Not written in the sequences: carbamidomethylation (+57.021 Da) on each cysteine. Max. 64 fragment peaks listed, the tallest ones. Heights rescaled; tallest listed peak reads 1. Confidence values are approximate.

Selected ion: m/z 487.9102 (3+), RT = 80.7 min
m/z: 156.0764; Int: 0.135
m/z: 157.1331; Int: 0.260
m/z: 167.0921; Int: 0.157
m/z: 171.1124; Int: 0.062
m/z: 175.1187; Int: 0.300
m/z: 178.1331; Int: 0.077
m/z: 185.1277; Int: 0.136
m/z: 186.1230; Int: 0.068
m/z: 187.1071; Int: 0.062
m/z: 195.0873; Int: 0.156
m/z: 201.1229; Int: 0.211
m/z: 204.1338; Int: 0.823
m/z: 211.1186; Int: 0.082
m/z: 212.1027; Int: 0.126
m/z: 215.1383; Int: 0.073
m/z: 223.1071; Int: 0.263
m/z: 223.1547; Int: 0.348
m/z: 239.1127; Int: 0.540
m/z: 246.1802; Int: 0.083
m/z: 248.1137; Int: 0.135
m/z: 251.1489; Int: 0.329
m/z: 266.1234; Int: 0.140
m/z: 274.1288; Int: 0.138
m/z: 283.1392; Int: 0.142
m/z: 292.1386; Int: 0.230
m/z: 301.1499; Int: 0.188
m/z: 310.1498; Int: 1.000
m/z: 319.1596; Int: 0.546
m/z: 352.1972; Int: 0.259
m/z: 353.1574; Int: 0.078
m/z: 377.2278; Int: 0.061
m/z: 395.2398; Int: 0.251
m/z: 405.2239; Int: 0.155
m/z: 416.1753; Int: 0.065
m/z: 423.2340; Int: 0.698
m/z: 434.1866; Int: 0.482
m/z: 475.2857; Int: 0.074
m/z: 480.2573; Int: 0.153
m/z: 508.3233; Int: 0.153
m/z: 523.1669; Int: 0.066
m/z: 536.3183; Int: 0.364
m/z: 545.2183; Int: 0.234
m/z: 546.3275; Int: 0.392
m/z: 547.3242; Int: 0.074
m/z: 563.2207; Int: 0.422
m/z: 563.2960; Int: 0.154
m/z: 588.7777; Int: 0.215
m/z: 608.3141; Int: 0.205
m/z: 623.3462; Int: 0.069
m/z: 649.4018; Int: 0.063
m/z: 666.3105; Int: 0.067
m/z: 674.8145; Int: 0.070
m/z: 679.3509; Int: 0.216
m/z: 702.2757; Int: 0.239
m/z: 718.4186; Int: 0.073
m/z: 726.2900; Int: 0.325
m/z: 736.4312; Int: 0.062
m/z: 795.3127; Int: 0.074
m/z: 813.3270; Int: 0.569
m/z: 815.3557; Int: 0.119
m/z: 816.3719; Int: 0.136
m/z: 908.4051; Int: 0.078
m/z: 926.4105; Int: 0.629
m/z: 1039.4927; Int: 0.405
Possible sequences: {"IATHILSYEDDGK": 0.99}
Mods: none
Theoretical neutral mass: 1460.7147 Da
Backbone bonds with an ion: 11 of 12
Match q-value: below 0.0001
Species: Pseudomonas aeruginosa
Neutral mass: 1460.709 Da
Stretches of unproven order: G12-K13
Identified fragments: a2 at 157.1331, b2 at 185.1277, y2-H2O at 186.1230, y2-NH3 at 187.1071, LS internal at 201.1229, y2 at 204.1338, TH-CO internal at 211.1186, HI-CO internal at 223.1547, TH internal at 239.1127, HI internal at 251.1489, ATH-H2O internal at 292.1386, y3-H2O at 301.1499, ATH internal at 310.1498, y3 at 319.1596, THI internal at 352.1972, a4 at 395.2398, b4-H2O at 405.2239, y4-H2O at 416.1753, b4 at 423.2340, y4 at 434.1866, a5 at 508.3233, YEDD internal at 523.1669, b5 at 536.3183, y5-H2O at 545.2183, y5 at 563.2207, y10²⁺ at 588.7777, b6 at 649.4018, y12-NH3²⁺ at 666.3105, y12²⁺ at 674.8145, b7-H2O at 718.4186, y6 at 726.2900, b7 at 736.4312, y7-H2O at 795.3127, y7 at 813.3270, y8-H2O at 908.4051, y8 at 926.4105, y9 at 1039.4927

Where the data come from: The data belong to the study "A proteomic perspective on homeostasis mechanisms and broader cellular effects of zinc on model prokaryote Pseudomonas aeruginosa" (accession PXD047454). The biological source of the sample is Pseudomonas aeruginosa PAO1. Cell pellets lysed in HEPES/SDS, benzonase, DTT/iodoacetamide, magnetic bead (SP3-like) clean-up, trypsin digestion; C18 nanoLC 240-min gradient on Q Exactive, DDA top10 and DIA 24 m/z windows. Conditions of this sample: material: cells; medium: M9 minimal medium; time: 16 h (mid-log phase). Proteins were subjected to digestion with trypsin. Instrument for these spectra: Q Exactive.